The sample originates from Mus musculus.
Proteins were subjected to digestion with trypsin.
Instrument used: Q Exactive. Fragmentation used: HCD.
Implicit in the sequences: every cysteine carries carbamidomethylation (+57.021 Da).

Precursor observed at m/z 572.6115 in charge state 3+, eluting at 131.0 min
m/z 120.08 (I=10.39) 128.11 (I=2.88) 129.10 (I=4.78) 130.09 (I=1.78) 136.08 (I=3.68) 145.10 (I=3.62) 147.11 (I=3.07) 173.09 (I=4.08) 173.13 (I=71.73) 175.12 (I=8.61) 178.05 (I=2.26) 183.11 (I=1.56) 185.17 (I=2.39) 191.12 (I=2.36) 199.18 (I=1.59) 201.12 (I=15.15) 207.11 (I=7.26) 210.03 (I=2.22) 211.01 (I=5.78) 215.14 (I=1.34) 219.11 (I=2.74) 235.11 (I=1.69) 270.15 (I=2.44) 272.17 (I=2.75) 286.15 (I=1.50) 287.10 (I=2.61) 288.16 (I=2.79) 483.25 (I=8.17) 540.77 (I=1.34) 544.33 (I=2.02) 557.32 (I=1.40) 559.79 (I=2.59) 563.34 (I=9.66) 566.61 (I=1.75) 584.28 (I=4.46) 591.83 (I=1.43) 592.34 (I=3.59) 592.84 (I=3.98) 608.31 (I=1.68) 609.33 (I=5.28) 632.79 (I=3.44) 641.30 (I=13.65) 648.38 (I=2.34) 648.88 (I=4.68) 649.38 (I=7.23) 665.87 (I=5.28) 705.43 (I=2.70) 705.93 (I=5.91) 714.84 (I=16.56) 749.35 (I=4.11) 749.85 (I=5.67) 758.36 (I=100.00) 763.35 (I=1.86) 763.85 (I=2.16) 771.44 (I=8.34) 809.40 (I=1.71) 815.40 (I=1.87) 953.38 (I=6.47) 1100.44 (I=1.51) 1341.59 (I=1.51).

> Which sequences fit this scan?
SLSFNSDRMN[Deamidated]FLQR
Probability: 95%

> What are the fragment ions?
| m/z | ion |
|---|---|
| 758.36 | y12++ |
| 173.13 | a2 |
| 714.84 | y11++ |
| 201.12 | b2 |
| 641.30 | y10++ |
| 120.08 | Imm-F |
| 563.34 | y4 |
| 175.12 | y1 |
| 483.25 | y7++ |
| 207.11 | int(SF-CO) |
| 749.85 | y12-NH3++ |
| 584.28 | y9++ |
| 749.35 | y12-H2O++ |
| 632.79 | y10-NH3++ |
| 288.16 | b3 |
| 270.15 | b3-H2O |
| 566.61 | p-H2O+++ |
| 809.40 | y6 |
| 235.11 | int(SF) |
| 183.11 | b2-H2O |
| 286.15 | y2-NH3 |
| 540.77 | y8++ |

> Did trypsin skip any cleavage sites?
n = 1; after R8.

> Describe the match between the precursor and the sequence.
m/z calculated: 572.6105. Resulting error: +1.7 ppm.